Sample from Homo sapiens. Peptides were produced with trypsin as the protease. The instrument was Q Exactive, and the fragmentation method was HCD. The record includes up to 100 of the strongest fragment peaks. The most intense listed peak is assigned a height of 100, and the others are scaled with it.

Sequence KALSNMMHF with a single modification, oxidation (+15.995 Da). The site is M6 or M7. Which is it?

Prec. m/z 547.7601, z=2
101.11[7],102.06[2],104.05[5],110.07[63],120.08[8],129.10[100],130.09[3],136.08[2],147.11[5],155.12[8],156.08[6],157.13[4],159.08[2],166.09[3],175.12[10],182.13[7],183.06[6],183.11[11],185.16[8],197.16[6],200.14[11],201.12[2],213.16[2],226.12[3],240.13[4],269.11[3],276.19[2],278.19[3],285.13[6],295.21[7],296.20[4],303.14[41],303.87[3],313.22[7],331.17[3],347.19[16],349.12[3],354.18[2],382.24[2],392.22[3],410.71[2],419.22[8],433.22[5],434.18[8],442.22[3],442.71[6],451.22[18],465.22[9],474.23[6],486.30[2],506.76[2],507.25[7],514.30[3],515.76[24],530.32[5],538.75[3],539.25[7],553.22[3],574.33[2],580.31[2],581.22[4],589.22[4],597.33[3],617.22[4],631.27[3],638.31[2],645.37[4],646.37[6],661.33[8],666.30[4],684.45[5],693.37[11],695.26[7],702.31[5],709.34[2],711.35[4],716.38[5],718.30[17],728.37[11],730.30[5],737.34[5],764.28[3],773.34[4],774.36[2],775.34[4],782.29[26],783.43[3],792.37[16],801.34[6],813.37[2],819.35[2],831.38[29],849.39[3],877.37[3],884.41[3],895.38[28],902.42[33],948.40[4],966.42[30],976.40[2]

The assignment to M6 agrees with b6^2 at 331.17, y3 at 434.18 and b6 at 661.33, while the assignment to M7 does not. So it is M6: KALSNM[Oxidation]MHF.

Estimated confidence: almost certain, 99%
Assignments: 110.07 is Imm-H, 303.14 is y2, 902.42 is y8-64, 966.42 is y8, 831.38 is y7-64, 895.38 is y7, 782.29 is y6, 515.76 is p-64^2, 718.30 is y6-64, 792.37 is b7, 728.37 is b7-64, 200.14 is b2, 183.11 is b2-17, 465.22 is b8^2, 434.18 is y3, 120.08 is Imm-F, 661.33 is b6, 295.21 is b3-18, 182.13 is b2-18, 313.22 is b3, 695.26 is y5, 539.25 is p-17^2, 101.11 is a1, 285.13 is y2-18, 104.05 is Imm-M, 775.34 is b7-17, 581.22 is y4, 296.20 is b3-17, 948.40 is y8-18, 269.11 is int. MH, 166.09 is y1, 349.12 is int. SNM[Oxidation], 877.37 is y7-18, 514.30 is b5, 538.75 is p-18^2, 331.17 is b6^2, 631.27 is y5-64, 764.28 is y6-18, 597.33 is b6-64, 201.12 is int. LS, 382.24 is b4-18, 774.36 is b7-18